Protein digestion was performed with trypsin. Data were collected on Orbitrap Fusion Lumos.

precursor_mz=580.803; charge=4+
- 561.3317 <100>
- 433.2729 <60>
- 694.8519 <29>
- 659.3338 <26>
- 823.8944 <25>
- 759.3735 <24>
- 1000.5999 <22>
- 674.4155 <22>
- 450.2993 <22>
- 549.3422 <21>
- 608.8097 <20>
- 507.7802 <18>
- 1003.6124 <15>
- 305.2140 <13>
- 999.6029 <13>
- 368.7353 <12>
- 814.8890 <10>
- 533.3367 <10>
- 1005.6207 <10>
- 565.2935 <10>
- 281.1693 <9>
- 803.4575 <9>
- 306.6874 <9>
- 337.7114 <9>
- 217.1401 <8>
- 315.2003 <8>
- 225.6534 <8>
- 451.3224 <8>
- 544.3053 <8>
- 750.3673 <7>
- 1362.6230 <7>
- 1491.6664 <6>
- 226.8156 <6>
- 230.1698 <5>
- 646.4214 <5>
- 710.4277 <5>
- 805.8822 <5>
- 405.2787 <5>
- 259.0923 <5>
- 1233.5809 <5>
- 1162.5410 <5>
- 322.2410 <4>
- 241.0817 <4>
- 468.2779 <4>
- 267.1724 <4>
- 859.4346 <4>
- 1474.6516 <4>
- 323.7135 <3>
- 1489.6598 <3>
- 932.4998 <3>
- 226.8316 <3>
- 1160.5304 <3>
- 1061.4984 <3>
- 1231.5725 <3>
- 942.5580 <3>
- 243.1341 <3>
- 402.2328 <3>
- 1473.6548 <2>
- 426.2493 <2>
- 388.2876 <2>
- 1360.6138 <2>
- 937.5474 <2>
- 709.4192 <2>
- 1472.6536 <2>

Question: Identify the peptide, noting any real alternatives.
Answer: [+304.2071]-QQIEEATSDYDREK[+304.2071]
Match confidence: secure
Lower-ranked matches: none found

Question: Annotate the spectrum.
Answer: b2 561.3317, b1 433.2729, y9^2+ 694.8519, y8^2+ 659.3338, y11^2+ 823.8944, y10^2+ 759.3735, b3 674.4155, y7^2+ 608.8097, y5^2+ 507.7802, tag ion 305.2140, y3^2+ 368.7353, y11-H2O^2+ 814.8890, a2 533.3367, y6^2+ 565.2935, b4 803.4575, y1 451.3224, b2-NH3 544.3053, y10-H2O^2+ 750.3673, a3 646.4214, a1 405.2787, int EE 259.0923, int EE-H2O 241.0817, b5 932.4998, int IE 243.1341, y4^2+ 426.2493

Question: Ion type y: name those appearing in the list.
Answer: y1, y3, y4, y5, y6, y7, y8, y9, y10 and y11.

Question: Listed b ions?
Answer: b1, b2, b3, b4 and b5.